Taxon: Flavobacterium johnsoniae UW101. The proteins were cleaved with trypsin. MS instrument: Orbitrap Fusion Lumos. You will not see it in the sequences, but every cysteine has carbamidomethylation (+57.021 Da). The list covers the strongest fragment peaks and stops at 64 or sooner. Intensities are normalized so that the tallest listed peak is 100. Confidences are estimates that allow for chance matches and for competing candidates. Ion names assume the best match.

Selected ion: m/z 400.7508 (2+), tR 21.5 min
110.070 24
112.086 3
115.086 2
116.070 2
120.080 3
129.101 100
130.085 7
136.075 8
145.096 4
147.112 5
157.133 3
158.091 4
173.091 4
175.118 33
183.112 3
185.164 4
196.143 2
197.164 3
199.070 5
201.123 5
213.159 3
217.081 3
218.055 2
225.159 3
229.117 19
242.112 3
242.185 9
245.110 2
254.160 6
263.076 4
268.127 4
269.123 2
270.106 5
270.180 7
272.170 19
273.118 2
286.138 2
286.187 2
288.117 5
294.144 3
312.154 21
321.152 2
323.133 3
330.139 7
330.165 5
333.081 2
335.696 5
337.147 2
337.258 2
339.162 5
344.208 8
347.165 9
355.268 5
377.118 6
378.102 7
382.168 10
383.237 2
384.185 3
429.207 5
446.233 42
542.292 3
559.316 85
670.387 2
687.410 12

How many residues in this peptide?
Residues: 7.

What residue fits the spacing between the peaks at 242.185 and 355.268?
They sit 113.083 apart, and that matches leucine or isoleucine (L/I) (residue mass 113.084).

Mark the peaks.
175.118 (y1); 347.165 (y3); 446.233 (y4); 559.316 (y5); 687.410 (y6); 344.208 (y6(2+)); 242.185 (b2); 355.268 (b3); 158.091 (y1-NH3); 273.118 (y2-NH3); 330.139 (y3-NH3); 429.207 (y4-NH3); 542.292 (y5-NH3); 670.387 (y6-NH3); 335.696 (y6-NH3(2+)); 225.159 (b2-NH3); 337.258 (b3-H2O); 185.164 (int(IV-CO)); 213.159 (int(IV)); 270.180 (int(IVG)); 112.086 (R-NH3 immonium)

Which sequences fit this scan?
- IKIVGDR 99%

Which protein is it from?
UBA/THIF-type NAD/FAD binding protein (Fjoh_2776, A5FG62), residues 78 to 84.

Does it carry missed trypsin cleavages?
Number missed: 1, directly after K2.